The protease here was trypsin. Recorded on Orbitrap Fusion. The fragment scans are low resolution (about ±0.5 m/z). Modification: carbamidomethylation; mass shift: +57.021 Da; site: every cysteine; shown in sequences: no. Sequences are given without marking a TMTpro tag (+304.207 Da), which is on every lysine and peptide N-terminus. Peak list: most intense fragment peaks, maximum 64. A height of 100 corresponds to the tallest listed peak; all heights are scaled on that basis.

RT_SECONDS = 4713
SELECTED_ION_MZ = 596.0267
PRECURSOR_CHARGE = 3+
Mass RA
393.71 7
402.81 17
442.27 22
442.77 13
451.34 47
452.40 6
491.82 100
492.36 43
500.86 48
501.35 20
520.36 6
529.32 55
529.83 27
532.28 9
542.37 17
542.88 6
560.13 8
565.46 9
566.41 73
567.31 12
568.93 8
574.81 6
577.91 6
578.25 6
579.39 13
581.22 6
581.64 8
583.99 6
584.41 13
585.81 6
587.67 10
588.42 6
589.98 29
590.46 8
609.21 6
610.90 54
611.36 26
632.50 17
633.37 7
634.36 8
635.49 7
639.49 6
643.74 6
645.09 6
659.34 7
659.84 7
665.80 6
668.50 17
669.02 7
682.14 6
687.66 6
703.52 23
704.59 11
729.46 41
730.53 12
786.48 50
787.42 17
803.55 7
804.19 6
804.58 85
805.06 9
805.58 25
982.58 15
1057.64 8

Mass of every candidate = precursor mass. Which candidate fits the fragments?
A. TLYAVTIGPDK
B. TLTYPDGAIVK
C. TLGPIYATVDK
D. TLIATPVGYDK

(D)
Series b and y, matched ions: 4 for A, 3 for B, 6 for C and 15 for D.

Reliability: almost certain
Explained peaks:
- 451.34: y1
- 566.41: y2
- 729.46: y3
- 786.48: y4
- 982.58: y6
- 491.82: y6++
- 542.37: y7++
- 577.91: y8++
- 634.36: y9++
- 632.50: b3
- 703.52: b4
- 804.58: b5
- 402.81: b5++
- 500.86: b7++
- 1057.64: b8
- 529.32: b8++
- 610.90: b9++
- 668.50: b10++
- 520.36: b8-H2O++
- 590.46: p-H2O+++
- 452.40: y1 M+1
- 567.31: y2 M+1
- 633.37: b3 M+1
- 704.59: b4 M+1
- 730.53: y3 M+1
- 787.42: y4 M+1